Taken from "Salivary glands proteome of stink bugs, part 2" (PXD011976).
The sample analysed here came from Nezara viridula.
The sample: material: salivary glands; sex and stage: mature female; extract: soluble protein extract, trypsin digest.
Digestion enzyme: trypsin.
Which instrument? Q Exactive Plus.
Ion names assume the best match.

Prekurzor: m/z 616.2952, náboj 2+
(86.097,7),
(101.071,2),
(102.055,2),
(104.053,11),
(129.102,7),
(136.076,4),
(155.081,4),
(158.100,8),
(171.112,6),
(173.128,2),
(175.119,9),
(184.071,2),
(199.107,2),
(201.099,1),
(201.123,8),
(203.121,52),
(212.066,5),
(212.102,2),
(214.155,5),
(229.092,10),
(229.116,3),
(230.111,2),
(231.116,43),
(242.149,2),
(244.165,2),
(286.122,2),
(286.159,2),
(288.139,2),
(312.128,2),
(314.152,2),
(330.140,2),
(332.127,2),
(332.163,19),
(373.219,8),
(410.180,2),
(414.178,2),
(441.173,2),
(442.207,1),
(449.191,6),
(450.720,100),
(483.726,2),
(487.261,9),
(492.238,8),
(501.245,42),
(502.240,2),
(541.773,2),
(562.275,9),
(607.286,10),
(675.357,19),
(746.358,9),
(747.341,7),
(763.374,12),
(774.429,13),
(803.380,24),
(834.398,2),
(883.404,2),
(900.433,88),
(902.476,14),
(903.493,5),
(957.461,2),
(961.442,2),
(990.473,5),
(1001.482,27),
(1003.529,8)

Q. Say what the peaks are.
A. 450.720 y8^2, 900.433 y8, 203.121 a2, 231.116 b2, 501.245 y9^2, 1001.482 y9, 803.380 y7, 332.163 b3, 104.053 imm M, 175.119 y1, 487.261 y4, 746.358 y6, 373.219 y3, 201.123 internal VT, 492.238 y9-18^2, 171.112 internal TP-28, 155.081 internal PG, 199.107 internal TP, 173.128 internal VT-28, 286.122 internal PGM, 212.102 internal NP, 101.071 imm Q, 414.178 internal PGMQ, 314.152 b3-18, 541.773 y10-18^2, 883.404 y8-17, 442.207 y8-17^2

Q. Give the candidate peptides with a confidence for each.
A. MVTPGMQNPTR (0.90)

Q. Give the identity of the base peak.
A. You are looking at y8^2 at m/z 450.720, which corresponds to the last 8 residues (PGMQNPTR), charge 2+.

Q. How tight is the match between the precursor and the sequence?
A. Theoretical m/z 616.2997; mass error -7.4 ppm.